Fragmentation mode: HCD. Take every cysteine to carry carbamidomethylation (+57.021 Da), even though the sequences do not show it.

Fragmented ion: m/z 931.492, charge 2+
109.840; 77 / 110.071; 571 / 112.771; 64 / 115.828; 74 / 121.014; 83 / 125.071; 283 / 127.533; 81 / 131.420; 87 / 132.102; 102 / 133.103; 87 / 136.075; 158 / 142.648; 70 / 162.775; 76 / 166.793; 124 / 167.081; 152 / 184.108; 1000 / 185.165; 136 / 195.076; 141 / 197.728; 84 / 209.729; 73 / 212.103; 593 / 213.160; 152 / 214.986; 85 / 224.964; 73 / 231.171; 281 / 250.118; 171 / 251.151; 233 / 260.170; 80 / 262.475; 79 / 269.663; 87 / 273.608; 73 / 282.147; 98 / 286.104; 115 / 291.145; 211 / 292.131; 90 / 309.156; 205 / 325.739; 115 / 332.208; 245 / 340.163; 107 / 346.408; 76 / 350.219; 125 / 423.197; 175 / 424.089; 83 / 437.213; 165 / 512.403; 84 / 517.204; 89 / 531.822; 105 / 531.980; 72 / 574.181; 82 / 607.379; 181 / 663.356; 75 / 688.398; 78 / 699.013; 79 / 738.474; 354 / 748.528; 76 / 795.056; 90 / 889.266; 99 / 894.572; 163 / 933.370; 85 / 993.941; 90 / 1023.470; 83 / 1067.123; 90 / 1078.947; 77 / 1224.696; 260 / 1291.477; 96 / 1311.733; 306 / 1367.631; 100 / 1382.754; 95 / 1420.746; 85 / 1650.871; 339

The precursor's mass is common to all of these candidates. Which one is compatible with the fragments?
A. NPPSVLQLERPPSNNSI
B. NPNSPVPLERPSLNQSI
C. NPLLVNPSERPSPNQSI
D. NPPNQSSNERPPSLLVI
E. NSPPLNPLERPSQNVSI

D, that is, NPPNQSSNERPPSLLVI. The number of matched b and y ions is 4 for A, 3 for B, 3 for C, 10 for D and 1 for E.

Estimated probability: 99%
Explained peaks:
ion	m/z
y(1)	132.10
a(2)	184.11
b(2)-NH3	195.08
b(2)	212.10
y(2)-H2O	213.16
y(2)	231.17
int PPS	282.15
b(3)-H2O	291.15
b(3)-NH3	292.13
b(3)	309.16
int PNQ	340.16
b(4)	423.20
int PPNQ	437.21
int PPSLLV	607.38
y(7)	738.47
y(8)	894.57
y(11)	1224.70
y(12)	1311.73
y(15)	1650.87